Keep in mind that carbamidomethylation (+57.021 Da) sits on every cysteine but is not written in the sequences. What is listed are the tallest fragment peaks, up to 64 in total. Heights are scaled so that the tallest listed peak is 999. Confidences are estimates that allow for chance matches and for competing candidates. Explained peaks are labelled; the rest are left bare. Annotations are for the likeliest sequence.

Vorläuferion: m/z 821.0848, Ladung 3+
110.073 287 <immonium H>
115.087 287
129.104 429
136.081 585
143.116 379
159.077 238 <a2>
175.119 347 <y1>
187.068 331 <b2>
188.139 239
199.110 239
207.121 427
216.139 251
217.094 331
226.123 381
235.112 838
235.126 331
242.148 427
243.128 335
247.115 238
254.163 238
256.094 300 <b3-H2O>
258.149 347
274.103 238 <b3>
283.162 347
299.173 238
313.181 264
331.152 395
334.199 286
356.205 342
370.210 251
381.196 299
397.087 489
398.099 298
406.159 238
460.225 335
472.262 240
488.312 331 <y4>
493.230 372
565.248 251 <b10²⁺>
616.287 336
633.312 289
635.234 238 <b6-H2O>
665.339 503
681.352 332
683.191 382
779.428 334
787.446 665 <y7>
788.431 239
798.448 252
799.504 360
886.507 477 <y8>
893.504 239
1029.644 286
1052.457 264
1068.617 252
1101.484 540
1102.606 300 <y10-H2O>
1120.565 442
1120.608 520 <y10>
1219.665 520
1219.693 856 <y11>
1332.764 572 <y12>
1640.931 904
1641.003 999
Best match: DASEYSKNPHIVSFVGNQVTIR [0.90]
Elemental formula: C108H169N31O35 | Precursor mass error: -2.9 ppm | Matched intensity: 25% | Backbone bonds with an ion: 9 of 21 | Source protein: Intraflagellar transport protein 80 homolog (Ift80, Q8K057) | Measured neutral mass: 2460.233 Da | Order not shown by the fragments: D1-A2, E4-H10, S13-F14, G16-Q18, V19-I21

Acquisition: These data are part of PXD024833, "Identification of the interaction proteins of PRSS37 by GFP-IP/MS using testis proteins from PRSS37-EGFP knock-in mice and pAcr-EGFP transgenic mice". Material from Mus musculus was analysed. Recorded for this sample: material: testis; genotype: pAcr-EGFP transgenic; extract: anti-GFP immunoprecipitation. Protease used: trypsin. The instrument was TripleTOF 5600.